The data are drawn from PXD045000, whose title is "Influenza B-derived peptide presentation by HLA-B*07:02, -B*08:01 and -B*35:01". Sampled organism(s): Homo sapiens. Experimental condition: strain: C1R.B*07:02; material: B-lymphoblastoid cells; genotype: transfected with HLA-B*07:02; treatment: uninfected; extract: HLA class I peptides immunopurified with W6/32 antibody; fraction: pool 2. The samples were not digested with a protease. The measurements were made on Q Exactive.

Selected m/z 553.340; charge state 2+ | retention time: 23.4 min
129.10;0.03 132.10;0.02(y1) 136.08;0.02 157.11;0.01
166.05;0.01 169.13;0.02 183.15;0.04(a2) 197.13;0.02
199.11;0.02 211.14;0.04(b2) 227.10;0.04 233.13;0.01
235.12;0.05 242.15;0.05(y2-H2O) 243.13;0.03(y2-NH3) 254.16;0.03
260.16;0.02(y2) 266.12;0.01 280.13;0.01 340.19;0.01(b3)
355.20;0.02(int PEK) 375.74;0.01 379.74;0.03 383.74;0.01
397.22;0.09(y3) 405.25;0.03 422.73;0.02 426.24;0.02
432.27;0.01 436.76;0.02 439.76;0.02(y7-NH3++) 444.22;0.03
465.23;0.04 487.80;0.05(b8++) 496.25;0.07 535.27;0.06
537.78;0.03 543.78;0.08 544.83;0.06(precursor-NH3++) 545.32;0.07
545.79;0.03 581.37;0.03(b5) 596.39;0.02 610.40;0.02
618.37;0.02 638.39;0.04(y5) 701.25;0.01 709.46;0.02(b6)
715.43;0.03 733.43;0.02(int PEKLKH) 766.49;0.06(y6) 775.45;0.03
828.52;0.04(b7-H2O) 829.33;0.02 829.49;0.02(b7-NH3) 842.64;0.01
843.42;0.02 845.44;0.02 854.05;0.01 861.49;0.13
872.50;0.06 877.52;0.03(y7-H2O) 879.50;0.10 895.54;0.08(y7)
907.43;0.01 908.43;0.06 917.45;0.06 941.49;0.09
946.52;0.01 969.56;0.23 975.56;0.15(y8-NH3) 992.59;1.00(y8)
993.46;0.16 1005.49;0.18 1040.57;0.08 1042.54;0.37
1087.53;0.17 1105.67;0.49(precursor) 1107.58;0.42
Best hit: LPEKLKHQL
Match probability: 99%
PTMs: none
Elemental formula: C51H88N14O13
Theoretical neutral mass: 1104.6655 Da
Intensity explained: 43%
Bonds covered: 8 of 8
Residues whose order the peaks leave open: none